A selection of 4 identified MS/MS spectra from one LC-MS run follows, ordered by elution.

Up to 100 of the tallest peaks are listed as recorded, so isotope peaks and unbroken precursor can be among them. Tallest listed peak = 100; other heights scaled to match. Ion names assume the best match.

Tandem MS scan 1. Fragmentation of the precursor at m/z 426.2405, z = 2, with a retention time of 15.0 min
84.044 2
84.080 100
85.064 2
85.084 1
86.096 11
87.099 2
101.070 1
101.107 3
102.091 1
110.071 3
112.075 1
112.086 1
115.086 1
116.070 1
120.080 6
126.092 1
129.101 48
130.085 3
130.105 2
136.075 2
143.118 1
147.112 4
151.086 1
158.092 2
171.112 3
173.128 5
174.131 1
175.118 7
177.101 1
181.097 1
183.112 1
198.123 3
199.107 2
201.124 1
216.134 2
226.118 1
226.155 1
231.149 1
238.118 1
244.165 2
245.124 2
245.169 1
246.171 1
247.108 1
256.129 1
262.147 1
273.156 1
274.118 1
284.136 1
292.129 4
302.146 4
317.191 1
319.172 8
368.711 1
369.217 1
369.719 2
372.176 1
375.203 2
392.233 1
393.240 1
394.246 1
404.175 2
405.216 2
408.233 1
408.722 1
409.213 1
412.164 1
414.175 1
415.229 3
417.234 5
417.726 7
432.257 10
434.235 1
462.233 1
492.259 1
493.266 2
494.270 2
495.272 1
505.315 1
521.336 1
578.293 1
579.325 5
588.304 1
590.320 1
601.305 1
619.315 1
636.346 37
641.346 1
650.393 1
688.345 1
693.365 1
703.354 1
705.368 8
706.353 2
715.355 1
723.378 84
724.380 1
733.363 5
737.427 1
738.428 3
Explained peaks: y1 = 175.118; y3 = 319.172; y4 = 432.257; y5 = 579.325; y6 = 636.346; y7 = 723.378; b2 = 216.134; b3 = 273.156; y1-NH3 = 158.092; y2-NH3 = 245.124; y3-NH3 = 302.146; y4-NH3 = 415.229; y6-NH3 = 619.315; y7-H2O = 705.368; y7-NH3 = 706.353; b2-H2O = 198.123; b2-NH3 = 199.107; b3-NH3 = 256.129; a1 = 101.107; parent-H2O^2 = 417.234; parent-NH3^2 = 417.726; int(LG-CO) = 143.118; int(LG) = 171.112; int(SGF-H2O) = 274.118; int(SGF) = 292.129; int(GFLG) = 375.203; int(SGFL) = 405.216; immonium K-NH3 = 84.080; immonium L/I = 86.096; immonium R-NH3 = 112.086; immonium F = 120.080; immonium K-NH3 13C = 85.084; immonium L/I 13C = 87.099; y7 13C = 724.380
Ranked matches: {"KSGFLGSR": "99%"}

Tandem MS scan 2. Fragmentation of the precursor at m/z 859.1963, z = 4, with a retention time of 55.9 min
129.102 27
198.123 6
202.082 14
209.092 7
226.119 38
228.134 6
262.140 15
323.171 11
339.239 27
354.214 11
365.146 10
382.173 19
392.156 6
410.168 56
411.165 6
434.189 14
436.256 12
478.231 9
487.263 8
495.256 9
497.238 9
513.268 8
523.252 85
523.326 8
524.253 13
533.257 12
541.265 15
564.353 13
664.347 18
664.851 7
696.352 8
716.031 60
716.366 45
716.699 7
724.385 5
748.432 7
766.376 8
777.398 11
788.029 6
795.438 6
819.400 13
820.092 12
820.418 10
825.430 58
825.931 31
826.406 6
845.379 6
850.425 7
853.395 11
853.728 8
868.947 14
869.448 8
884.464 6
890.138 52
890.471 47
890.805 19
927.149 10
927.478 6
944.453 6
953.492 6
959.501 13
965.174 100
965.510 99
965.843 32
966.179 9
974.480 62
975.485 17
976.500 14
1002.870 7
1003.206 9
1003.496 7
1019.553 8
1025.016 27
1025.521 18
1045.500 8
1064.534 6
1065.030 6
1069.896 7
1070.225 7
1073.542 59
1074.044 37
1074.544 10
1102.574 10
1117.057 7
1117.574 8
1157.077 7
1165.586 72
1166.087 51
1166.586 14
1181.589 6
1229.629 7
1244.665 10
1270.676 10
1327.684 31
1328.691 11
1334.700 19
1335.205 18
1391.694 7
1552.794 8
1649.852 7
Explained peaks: y2 = 262.140; y4 = 434.189; y5 = 533.257; y10 = 974.480; y11 = 1102.574; y13 = 1327.684; y13^2 = 664.347; y15 = 1552.794; y16 = 1649.852; y16^2 = 825.430; y17^2 = 868.947; y20^2 = 1025.016; y21^2 = 1073.542; y21^3 = 716.031; y22^2 = 1117.057; y23^2 = 1165.586; y23^3 = 777.398; y24^2 = 1229.629; y24^3 = 820.092; y26^2 = 1334.700; y26^3 = 890.138; y28^3 = 965.174; y29^3 = 1002.870; y31^3 = 1069.896; b5 = 541.265; b7 = 766.376; y1-H2O = 129.102; y21-H2O^2 = 1064.534; b2-H2O = 209.092; b4-H2O = 410.168; b5-H2O = 523.252; b12-H2O = 1270.676; a5 = 513.268; int(PQ-CO) = 198.123; int(SN) = 202.082; int(PQ) = 226.119; int(NL) = 228.134; int(PQP) = 323.171; int(PLK) = 339.239; int(PQK) = 354.214; int(LPQP) = 436.256; int(PPSQS) = 497.238; int(PLKPS) = 523.326; int(PQPLK) = 564.353; b5-H2O 13C = 524.253; y13^2 13C = 664.851; y21^3 13C = 716.366; y21^3 13C2 = 716.699; y16^2 13C = 825.931; y17^2 13C = 869.448; y26^3 13C = 890.471; y26^3 13C2 = 890.805; y28^3 13C = 965.510; y28^3 13C2 = 965.843; y28^3 13C3 = 966.179; y10 13C = 975.485; y29^3 13C = 1003.206; y20^2 13C = 1025.521; y21-H2O^2 13C = 1065.030; y31^3 13C = 1070.225; y21^2 13C = 1074.044; y21^2 13C2 = 1074.544; y23^2 13C = 1166.087; y23^2 13C2 = 1166.586; y13 13C = 1328.691; y26^2 13C = 1335.205
Ranked matches: {"EPSNLPQPLKPSPPSQSPPQPQKPSSAVVGDDK": "99%"}

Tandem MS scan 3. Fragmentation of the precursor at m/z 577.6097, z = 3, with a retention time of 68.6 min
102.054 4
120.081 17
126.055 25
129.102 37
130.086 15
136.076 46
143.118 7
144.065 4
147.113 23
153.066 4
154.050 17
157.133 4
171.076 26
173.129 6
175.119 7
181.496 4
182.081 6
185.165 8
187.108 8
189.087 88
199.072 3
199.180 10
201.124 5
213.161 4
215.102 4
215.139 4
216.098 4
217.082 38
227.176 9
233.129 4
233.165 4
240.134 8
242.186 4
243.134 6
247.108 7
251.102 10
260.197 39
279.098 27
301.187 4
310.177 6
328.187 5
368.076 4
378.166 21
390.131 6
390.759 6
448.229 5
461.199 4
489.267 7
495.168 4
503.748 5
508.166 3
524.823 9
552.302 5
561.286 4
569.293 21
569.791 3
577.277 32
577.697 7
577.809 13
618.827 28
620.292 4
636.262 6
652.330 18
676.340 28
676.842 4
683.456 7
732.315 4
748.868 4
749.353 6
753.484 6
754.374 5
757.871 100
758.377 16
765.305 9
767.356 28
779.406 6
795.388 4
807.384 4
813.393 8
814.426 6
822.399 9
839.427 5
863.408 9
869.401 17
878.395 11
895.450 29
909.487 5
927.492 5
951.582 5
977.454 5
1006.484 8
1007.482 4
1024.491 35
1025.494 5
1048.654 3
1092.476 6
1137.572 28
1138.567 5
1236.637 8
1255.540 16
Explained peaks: y1 = 147.113; y2 = 260.197; y4 = 489.267; y5 = 652.330; y6 = 767.356; y7 = 895.450; y7^2 = 448.229; y8 = 1024.491; y9 = 1137.572; y9^2 = 569.293; y10 = 1236.637; y10^2 = 618.827; y11^2 = 676.340; y12^2 = 757.871; y13^2 = 822.399; b2 = 217.082; b4 = 495.168; y1-H2O = 129.102; y1-NH3 = 130.086; y2-H2O = 242.186; y6-H2O = 749.353; y8-H2O = 1006.484; y8-H2O^2 = 503.748; y12-H2O^2 = 748.868; y13-H2O^2 = 813.393; b2-H2O = 199.072; a2 = 189.087; int(VL-CO) = 185.165; int(DV-CO) = 187.108; int(VL) = 213.161; int(DV) = 215.102; int(LE-CO) = 215.139; int(LE) = 243.134; int(YD-CO) = 251.102; int(YD) = 279.098; int(DVL) = 328.187; int(YDV) = 378.166; int(DYND) = 508.166; immonium E = 102.054; immonium Y = 136.076; y9^2 13C = 569.791; y11^2 13C = 676.842; y12^2 13C = 758.377; y8-H2O 13C = 1007.482; y8 13C = 1025.494; y9 13C = 1138.567
Ranked matches: {"SEYDVLEKDYNDLK": "99%"}

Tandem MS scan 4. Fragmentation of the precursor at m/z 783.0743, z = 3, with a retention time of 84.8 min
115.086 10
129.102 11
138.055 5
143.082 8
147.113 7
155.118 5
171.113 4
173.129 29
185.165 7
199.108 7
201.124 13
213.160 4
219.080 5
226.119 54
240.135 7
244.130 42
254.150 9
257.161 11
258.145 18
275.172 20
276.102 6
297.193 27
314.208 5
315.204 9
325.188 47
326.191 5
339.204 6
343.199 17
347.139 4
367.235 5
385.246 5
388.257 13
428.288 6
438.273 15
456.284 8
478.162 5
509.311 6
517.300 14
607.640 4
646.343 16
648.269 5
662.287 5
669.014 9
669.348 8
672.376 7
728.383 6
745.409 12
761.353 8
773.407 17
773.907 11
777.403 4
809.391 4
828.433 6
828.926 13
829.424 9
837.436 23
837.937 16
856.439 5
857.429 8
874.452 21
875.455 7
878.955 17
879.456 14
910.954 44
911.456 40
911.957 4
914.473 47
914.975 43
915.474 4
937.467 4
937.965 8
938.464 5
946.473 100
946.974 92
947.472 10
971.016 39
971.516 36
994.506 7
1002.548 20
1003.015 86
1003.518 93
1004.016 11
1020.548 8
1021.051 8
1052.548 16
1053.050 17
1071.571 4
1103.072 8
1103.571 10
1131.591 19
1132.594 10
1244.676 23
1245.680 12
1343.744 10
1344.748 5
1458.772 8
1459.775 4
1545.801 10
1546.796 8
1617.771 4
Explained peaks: y1 = 147.113; y2 = 275.172; y3 = 388.257; y4 = 517.300; y5 = 646.343; y6 = 745.409; y7 = 874.452; y8 = 1002.548; y9 = 1131.591; y10 = 1244.676; y11 = 1343.744; y11^2 = 672.376; y12 = 1458.772; y13 = 1545.801; y13^2 = 773.407; y14^2 = 837.436; y15^2 = 910.954; y16^2 = 946.473; y17^2 = 1003.015; y18^2 = 1052.548; y19^2 = 1103.072; b2 = 143.082; b3 = 244.130; b4 = 343.199; b5 = 456.284; y1-H2O = 129.102; y2-H2O = 257.161; y2-NH3 = 258.145; y6-NH3 = 728.383; y7-H2O = 856.439; y7-NH3 = 857.429; y14-H2O^2 = 828.433; y14-NH3^2 = 828.926; y15-CH4SO^2 = 878.955; y16-CH4SO^2 = 914.473; y16-H2O^2 = 937.467; y16-NH3^2 = 937.965; y17-CH4SO^2 = 971.016; y17-NH3^2 = 994.506; y18-CH4SO^2 = 1020.548; b3-H2O = 226.119; b4-H2O = 325.188; b5-H2O = 438.273; b6-H2O = 509.311; a2 = 115.086; a4 = 315.204; a5 = 428.288; int(TV-CO) = 173.129; int(VL-CO) = 185.165; int(TV) = 201.124; int(VL) = 213.160; int(AM[Oxidation]) = 219.080; int(M[Oxidation]Q) = 276.102; int(TVL) = 314.208; int(AM[Oxidation]Q) = 347.139; int(ATVL) = 385.246; int(M[Oxidation]QSD) = 478.162; b4-H2O 13C = 326.191; y13^2 13C = 773.907; y14-NH3^2 13C = 829.424; y14^2 13C = 837.937; y7 13C = 875.455; y15-CH4SO^2 13C = 879.456; y15^2 13C = 911.456; y15^2 13C2 = 911.957; y16-CH4SO^2 13C = 914.975; y16-CH4SO^2 13C2 = 915.474; y16-NH3^2 13C = 938.464; y16^2 13C = 946.974; y16^2 13C2 = 947.472; y17-CH4SO^2 13C = 971.516; y17^2 13C = 1003.518; y17^2 13C2 = 1004.016; y18-CH4SO^2 13C = 1021.051; y18^2 13C = 1053.050; y19^2 13C = 1103.571; y9 13C = 1132.594; y10 13C = 1245.680; y11 13C = 1344.748; y12 13C = 1459.775; y13 13C = 1546.796
Ranked matches: {"AATVLAM[Oxidation]QSDVLEKEVEEIQK": "99%"}

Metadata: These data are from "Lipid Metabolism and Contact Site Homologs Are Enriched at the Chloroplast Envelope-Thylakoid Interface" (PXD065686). The sample under study is from Lathyrus oleraceus. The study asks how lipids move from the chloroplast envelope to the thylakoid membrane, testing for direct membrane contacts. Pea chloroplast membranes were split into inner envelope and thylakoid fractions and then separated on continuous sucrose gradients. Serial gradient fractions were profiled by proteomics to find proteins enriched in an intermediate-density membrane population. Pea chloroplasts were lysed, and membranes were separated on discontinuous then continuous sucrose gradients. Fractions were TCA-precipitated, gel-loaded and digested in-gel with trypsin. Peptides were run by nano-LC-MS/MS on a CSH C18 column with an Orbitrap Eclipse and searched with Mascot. Recorded for this sample: material: chloroplast membrane fraction; extract: sucrose gradient membrane fraction, in-gel tryptic digest. Digestion of the proteins employed trypsin. The instrument was Orbitrap Eclipse.